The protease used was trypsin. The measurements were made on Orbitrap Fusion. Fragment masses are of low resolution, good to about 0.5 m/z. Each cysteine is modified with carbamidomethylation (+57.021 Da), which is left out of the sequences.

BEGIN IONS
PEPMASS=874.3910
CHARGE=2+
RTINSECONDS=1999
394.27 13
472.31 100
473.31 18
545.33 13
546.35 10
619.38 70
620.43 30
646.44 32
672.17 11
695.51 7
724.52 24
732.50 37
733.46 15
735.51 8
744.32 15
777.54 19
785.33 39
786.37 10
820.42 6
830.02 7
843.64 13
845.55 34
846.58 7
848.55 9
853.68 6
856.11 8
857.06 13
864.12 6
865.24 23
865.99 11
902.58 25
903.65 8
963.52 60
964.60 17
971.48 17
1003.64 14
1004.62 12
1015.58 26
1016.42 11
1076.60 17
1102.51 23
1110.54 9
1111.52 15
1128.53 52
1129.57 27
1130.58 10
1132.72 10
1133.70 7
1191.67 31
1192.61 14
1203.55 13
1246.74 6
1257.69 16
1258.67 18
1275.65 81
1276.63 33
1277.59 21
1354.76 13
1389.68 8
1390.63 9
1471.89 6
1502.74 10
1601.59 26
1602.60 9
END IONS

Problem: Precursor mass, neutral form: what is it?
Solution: First m/z − 1.00728, then × 2: 1746.767 Da.

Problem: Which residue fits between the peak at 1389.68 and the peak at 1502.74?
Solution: The separation is 113.06, consistent with leucine or isoleucine (L/I) at residue mass 113.08.

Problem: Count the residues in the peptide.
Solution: 15 amino acid residues.

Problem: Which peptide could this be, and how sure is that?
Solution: DYDYDIDAMTGEIVK
Estimated confidence: very strong, 99%

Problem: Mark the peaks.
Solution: 545.33 y5, 646.44 y6 +T, 777.54 y7 +M, 848.55 y8 +A, 963.52 y9 +D, 1076.60 y10 +I, 1191.67 y11 +D, 1354.76 y12 +Y, 735.51 y13^2 +D, 394.27 b3 +DYD, 672.17 b5 +YD, 785.33 b6 +I, 971.48 b8 +DA, 1102.51 b9 +M, 1203.55 b10 +T, 1389.68 b12 +GE, 1502.74 b13 +I, 1601.59 b14 +V, 786.37 b6 13C, 964.60 y9 13C, 1192.61 y11 13C, 1602.60 b14 13C

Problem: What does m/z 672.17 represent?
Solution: The peak at m/z 672.17 is the ion b5, which here means the first 5 residues (DYDYD), charge 1+.

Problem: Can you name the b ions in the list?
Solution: b3, b5, b6, b8, b9, b10, b12, b13 and b14.

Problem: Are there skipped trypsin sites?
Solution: Missed sites: 0.

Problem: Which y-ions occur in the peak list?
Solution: y5, y6, y7, y8, y9, y10, y11, y12 and y13.